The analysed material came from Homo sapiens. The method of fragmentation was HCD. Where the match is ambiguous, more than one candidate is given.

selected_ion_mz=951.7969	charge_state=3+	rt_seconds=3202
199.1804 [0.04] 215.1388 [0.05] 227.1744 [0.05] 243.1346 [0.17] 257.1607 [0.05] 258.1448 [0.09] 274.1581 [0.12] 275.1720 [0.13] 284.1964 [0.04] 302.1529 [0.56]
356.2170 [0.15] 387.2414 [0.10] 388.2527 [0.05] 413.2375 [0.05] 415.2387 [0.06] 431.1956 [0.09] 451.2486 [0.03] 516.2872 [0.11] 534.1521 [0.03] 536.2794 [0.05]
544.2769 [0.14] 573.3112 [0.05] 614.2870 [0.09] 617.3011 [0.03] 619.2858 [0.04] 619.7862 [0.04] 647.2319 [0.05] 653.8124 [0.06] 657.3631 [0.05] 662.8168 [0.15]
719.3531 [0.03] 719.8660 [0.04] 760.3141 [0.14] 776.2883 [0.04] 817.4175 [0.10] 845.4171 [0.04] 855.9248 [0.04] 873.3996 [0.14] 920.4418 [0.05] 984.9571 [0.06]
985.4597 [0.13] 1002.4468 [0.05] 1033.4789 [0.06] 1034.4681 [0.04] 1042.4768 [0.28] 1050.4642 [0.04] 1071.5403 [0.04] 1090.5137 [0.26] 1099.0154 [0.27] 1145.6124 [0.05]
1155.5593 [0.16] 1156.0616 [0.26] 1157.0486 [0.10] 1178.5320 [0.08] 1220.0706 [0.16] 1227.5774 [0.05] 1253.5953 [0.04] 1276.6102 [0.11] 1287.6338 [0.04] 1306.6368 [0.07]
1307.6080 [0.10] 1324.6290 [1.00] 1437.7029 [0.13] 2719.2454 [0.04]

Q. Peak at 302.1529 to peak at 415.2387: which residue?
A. The step is 113.0858; leucine or isoleucine (L/I) has residue mass 113.0841 and matches it.

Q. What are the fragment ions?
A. 275.1720 (y2 +QK), 388.2527 (y3 +L), 817.4175 (y6 +ENW), 1033.4789 (y8 +TD), 1090.5137 (y9 +G), 1227.5774 (y10 +H), 614.2870 (y10(2+)), 1324.6290 (y11 +P), 662.8168 (y11(2+)), 1437.7029 (y12 +L), 719.3531 (y12(2+)), 855.9248 (y14(2+) +C[+57.0215]L), 920.4418 (y15(2+) +E), 984.9571 (y16(2+) +E), 1042.4768 (y17(2+) +D), 1099.0154 (y18(2+) +L), 1155.5593 (y19(2+) +L), 1220.0706 (y20(2+) +E), 1276.6102 (y21(2+) +L), 302.1529 (b3 +MGI), 415.2387 (b4 +L), 544.2769 (b5 +E), 657.3631 (b6 +L), 257.1607 (y2-H2O), 258.1448 (y2-NH3), 1306.6368 (y11-H2O), 1307.6080 (y11-NH3), 653.8124 (y11-H2O(2+)), 274.1581 (a3), 387.2414 (a4), 516.2872 (a5), 199.1804 (int(IL-CO)), 215.1388 (int(LE-CO)), 227.1744 (int(IL)), 243.1346 (int(LE)), 284.1964 (int(GIL)), 356.2170 (int(ILE)), 413.2375 (int(GILE)), 534.1521 (int(DEEC[+57.0215])), 1156.0616 (y19(2+) M+1)

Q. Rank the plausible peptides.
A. MGILELLDEEC[+57.0215]LLPHGTDENWLQK 0.99